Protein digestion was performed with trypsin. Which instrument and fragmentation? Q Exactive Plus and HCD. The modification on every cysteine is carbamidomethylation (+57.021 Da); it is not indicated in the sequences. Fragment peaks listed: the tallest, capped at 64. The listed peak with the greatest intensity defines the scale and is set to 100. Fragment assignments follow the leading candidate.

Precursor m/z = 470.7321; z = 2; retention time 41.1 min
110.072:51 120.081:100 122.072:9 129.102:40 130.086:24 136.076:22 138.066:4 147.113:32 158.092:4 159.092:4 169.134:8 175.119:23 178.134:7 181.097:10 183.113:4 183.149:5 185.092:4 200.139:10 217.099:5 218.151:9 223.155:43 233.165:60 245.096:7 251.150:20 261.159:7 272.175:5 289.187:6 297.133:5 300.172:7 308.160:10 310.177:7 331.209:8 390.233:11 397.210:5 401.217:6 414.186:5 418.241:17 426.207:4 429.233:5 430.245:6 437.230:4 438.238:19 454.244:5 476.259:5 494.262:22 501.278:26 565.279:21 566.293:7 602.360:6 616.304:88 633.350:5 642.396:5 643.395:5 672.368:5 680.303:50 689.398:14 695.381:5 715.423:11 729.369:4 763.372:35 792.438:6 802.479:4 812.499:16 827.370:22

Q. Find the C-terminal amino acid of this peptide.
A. R (arginine).

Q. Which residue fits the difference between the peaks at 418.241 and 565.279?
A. The distance between the peaks is 147.038, which fits the residue mass of methionine (M) with oxidation, 147.035.

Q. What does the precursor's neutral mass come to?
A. 939.450 Da, which is the difference m/z − 1.00728 multiplied by 2.

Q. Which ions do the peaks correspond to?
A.
m/z 120.081: immonium F
m/z 158.092: y1-NH3
m/z 175.119: y1
m/z 233.165: a2
m/z 261.159: b2
m/z 331.209: y3
m/z 401.217: y4-NH3
m/z 414.186: y7²⁺
m/z 418.241: y4
m/z 501.278: y5-CH4SO
m/z 565.279: y5
m/z 616.304: y6-CH4SO
m/z 680.303: y6
m/z 763.372: y7-CH4SO
m/z 827.370: y7

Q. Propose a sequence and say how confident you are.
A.
1) LFDM[Oxidation]SGVR (0.99)
Apparently also in the isolation window: HIWITAAK [z=2] - y1 147.113, y2 218.151, b2 251.150, y3 289.187, y4 390.233, b3 437.230, y6 689.398, y7 802.479